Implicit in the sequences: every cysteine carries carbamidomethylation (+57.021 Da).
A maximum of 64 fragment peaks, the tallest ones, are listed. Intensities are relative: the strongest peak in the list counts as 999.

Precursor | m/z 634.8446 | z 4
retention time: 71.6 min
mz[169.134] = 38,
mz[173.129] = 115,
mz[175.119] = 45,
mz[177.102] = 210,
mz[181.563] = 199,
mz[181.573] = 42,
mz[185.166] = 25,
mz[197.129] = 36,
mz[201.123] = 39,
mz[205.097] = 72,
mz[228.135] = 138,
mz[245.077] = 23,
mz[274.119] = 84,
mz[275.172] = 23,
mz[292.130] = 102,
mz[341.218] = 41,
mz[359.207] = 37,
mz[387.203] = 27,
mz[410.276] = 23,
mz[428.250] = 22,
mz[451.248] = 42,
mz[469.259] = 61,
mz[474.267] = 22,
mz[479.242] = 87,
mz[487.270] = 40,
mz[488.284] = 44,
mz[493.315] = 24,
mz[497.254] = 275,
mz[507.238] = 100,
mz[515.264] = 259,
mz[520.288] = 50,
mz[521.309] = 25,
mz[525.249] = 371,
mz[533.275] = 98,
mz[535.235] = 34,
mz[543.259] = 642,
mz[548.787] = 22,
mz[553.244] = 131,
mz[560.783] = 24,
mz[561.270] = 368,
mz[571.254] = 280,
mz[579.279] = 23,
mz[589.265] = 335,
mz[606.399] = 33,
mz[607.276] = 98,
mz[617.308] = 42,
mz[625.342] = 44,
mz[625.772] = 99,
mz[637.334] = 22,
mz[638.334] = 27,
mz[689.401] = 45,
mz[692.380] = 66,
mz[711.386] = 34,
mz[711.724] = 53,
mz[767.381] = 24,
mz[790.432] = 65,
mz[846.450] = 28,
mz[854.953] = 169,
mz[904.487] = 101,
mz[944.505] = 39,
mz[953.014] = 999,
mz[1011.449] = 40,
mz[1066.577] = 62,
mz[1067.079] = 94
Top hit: GFSIGK[+42.0106]PVESDRLEK[+42.0106]ALHLAER
ID confidence: probable, 90%
Chemical formula: C112H182N32O35 | Monoisotopic mass: 2535.3445 Da | Bonds covered: 12 of 21 | Taxon: Saccharomyces cerevisiae | Measured neutral mass: 2535.349 Da | Order taken from the database: G1-F2, S10-D11, R12-L17, L19-E21
Peak assignments: y1 175.119, y4 488.284, y5 625.342, y11 2+ 689.401, y13 2+ 790.432, y14 2+ 854.953, y15 2+ 904.487, y16 2+ 953.014, y17 3+ 692.380, y18 2+ 1066.577, y18 3+ 711.386, b2 205.097, b3 292.130, y16-NH3 2+ 944.505, b3-H2O 274.119, b4-H2O 387.203, a2 177.102, internal-IGK[+42.0106] 341.218, internal-SIGK[+42.0106] 428.250, y18 3+ isotope 711.724, y18 2+ isotope 1067.079

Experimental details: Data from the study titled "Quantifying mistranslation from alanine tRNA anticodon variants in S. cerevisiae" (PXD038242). Source organism: Saccharomyces cerevisiae. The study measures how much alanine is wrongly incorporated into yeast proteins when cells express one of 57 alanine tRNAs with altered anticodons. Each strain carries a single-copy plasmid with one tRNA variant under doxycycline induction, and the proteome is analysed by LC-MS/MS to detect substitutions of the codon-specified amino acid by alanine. Recorded for this sample: material: cells; medium: medium lacking leucine and uracil. Peptides were produced with trypsin as the protease. Acquisition: HCD on Orbitrap Eclipse.